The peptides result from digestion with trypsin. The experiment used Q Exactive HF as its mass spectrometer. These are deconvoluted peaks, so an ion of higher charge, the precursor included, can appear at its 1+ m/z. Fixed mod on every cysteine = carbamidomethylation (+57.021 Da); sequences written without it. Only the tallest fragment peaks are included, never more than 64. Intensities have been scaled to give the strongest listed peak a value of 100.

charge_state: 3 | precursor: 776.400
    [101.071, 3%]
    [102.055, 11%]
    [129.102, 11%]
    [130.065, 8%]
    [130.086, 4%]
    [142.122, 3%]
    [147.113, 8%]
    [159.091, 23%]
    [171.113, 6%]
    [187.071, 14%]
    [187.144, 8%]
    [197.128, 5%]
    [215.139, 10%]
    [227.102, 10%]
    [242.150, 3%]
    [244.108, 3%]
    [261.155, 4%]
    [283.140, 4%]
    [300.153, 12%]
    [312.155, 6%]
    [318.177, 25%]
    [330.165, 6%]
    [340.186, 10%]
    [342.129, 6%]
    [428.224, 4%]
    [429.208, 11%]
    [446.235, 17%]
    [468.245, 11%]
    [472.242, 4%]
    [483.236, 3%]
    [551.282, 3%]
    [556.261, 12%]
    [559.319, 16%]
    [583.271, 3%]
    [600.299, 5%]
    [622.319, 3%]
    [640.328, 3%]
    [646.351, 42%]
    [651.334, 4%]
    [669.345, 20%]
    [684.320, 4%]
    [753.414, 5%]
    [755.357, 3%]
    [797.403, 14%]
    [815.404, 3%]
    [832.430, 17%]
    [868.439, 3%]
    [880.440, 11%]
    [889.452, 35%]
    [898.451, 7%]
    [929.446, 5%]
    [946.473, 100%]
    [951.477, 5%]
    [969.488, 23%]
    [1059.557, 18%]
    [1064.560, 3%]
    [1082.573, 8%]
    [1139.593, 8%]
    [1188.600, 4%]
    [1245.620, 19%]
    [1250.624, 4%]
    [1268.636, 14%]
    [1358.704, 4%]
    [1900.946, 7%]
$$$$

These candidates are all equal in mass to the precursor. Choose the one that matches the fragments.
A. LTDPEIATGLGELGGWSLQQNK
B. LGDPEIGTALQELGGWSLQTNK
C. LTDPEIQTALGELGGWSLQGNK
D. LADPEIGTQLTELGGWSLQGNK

C
The b and y ion matches total 8 for A, 3 for B, 23 for C and 15 for D.

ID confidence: 0.99
Peak identities: y1 at 147.113 | y2 at 261.155 | y3 at 318.177 | y4 at 446.235 | y5 at 559.319 | y6 at 646.351 | y7 at 832.430 | y8 at 889.452 | y9 at 946.473 | y10 at 1059.557 | y11 at 1188.600 | y12 at 1245.620 | y13 at 1358.704 | b2 at 215.139 | b3 at 330.165 | b5 at 556.261 | b6 at 669.345 | b7 at 797.403 | b8 at 898.451 | b9 at 969.488 | b10 at 1082.573 | b11 at 1139.593 | b12 at 1268.636 | y1-H2O at 129.102 | y1-NH3 at 130.086 | y4-H2O at 428.224 | y4-NH3 at 429.208 | y7-NH3 at 815.404 | y9-NH3 at 929.446 | b2-H2O at 197.128 | b3-H2O at 312.155 | b6-H2O at 651.334 | b8-H2O at 880.440 | b9-H2O at 951.477 | b10-H2O at 1064.560 | b12-H2O at 1250.624 | a2 at 187.144 | int LG at 171.113 | int GE at 187.071 | int PE at 227.102 | int IQ at 242.150 | int GW at 244.108 | int LGE at 300.153 | int PEI at 340.186 | int DPE at 342.129 | int PEIQ at 468.245 | int EIQT at 472.242 | int PEIQTA at 640.328 | imm(Q) at 101.071 | imm(E) at 102.055 | imm(W) at 159.091